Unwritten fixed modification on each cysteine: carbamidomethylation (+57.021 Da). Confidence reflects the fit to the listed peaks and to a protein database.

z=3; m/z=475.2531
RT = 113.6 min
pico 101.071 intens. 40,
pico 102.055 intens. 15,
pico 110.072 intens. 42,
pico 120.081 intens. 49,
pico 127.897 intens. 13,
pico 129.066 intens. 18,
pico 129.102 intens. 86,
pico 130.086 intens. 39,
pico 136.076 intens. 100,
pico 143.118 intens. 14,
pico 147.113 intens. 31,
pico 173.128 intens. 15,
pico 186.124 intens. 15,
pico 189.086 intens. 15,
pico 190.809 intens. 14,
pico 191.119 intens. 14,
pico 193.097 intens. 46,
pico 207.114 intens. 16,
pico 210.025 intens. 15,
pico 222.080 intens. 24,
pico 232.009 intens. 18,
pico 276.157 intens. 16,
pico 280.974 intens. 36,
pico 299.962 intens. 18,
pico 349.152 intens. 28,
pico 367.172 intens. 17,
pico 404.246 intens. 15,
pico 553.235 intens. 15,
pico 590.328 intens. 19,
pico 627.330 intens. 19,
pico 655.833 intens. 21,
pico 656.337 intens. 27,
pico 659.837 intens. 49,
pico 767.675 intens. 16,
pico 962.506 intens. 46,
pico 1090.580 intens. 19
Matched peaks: {"147.113": "y1", "276.157": "y2", "404.246": "y3", "590.328": "y4", "962.506": "y7", "1090.580": "y8", "627.330": "y9++", "655.833": "y10++", "129.102": "y1-H2O", "130.086": "y1-NH3", "143.118": "a2", "349.152": "GYQ internal", "101.071": "imm(Q)", "102.055": "imm(E)", "136.076": "imm(Y)", "656.337": "y10++ iso1"}
Best hit: IGYQMLQWKEK, probability 0.99
Modified residues: none | Elemental formula: C66H102N16O17S | Calculated monoisotopic mass: 1422.7330 Da | Error: +3.2 ppm | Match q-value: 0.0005 | Order taken from the database: M5-Q7

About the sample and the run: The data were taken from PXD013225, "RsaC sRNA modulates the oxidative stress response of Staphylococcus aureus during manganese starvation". Derived from Staphylococcus aureus. The protease used was trypsin.